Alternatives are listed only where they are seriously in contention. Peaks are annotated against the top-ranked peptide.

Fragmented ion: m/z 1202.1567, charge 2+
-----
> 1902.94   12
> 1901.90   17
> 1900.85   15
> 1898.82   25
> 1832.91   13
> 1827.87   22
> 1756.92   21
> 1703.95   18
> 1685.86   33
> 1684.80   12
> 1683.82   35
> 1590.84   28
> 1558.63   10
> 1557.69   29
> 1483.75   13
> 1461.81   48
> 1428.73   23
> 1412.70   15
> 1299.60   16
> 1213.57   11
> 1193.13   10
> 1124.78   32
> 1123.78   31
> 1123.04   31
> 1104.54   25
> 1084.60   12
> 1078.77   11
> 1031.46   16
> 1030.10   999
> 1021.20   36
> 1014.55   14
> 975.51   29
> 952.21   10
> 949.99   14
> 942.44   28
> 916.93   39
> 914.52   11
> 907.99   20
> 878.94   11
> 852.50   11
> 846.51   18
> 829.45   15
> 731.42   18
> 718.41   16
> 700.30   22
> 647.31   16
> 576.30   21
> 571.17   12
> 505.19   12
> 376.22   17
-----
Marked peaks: 376.22 (y1+), 576.30 (y3+), 700.30 (b4+), 718.41 (y5+), 846.51 (y6+), 907.99 (y12-H2O++), 916.93 (y12++), 942.44 (b6+), 975.51 (y7+), 1021.20 (y14-H2O++), 1030.10 (y14++), 1104.54 (y8+), 1428.73 (b8+), 1461.81 (y9+), 1557.69 (b9+), 1558.63 (b9+ M+1), 1590.84 (y10+), 1685.86 (b10+), 1756.92 (b11+), 1827.87 (b12+), 1898.82 (b13+)
Suggested sequence: [+229.1629]-DPEEIEK[+229.1629]EEQAAAEK[+229.1629], 0.99
Chemical formula: C95[13C]12H174N21[15N]3O37; Theoretical neutral mass: 2402.2785 Da; Mass error: +8.4 ppm; Neutral mass: 2402.299 Da; Order not shown by the fragments: P2-E3

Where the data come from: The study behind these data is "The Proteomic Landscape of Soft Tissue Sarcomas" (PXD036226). Sample: Homo sapiens. Experimental condition: material: formalin-fixed paraffin-embedded tumour tissue; clinical group: soft tissue sarcoma; mixed: 10 sarcoma patient samples plus pooled reference; fraction: high-pH fraction 05. Proteins were digested with trypsin. Which instrument and fragmentation? Orbitrap Fusion Lumos and CID. The fragment scans are low resolution (about ±0.5 m/z).